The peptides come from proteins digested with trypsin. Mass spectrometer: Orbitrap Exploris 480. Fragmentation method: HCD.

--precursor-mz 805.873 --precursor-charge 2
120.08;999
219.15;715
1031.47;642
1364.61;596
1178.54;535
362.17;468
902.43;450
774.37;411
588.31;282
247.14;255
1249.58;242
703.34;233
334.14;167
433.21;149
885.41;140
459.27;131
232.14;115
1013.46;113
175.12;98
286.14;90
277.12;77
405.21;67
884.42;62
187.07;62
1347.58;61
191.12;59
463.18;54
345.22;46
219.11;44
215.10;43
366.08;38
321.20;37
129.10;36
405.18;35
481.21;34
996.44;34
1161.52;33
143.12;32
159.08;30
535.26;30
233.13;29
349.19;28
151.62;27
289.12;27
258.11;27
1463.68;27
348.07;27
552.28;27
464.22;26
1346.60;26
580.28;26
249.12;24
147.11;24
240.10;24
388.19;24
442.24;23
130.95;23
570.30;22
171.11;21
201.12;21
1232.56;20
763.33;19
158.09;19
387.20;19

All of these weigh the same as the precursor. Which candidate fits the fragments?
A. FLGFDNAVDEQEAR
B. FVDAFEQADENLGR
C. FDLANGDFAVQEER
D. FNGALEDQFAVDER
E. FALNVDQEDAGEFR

Candidate B: FVDAFEQADENLGR.

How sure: 99%
Peaks accounted for: 120.08 [immonium F], 219.15 [a2], 1031.47 [y9], 1364.61 [y12], 1178.54 [y10], 362.17 [b3], 902.43 [y8], 774.37 [y7], 588.31 [y5], 247.14 [b2], 1249.58 [y11], 703.34 [y6], 334.14 [int. DAF], 433.21 [b4], 885.41 [y8-NH3], 459.27 [y4], 232.14 [y2], 1013.46 [y9-H2O], 175.12 [y1], 286.14 [int. VDA], 277.12 [int. FE], 405.21 [a4], 884.42 [y8-H2O], 187.07 [int. DA], 1347.58 [y12-NH3], 191.12 [int. AF-CO], 463.18 [int. DAFE], 345.22 [y3], 219.11 [int. AF], 215.10 [int. VD], 405.18 [int. FEQ], 1161.52 [y10-NH3], 143.12 [int. LG-CO], 159.08 [int. DA-CO], 258.11 [int. EQ], 1463.68 [y13], 552.28 [a5], 1346.60 [y12-H2O], 580.28 [b5], 249.12 [int. FE-CO], 240.10 [int. EQ-H2O], 442.24 [y4-NH3], 570.30 [y5-H2O], 171.11 [int. LG], 1232.56 [y11-NH3], 158.09 [y1-NH3]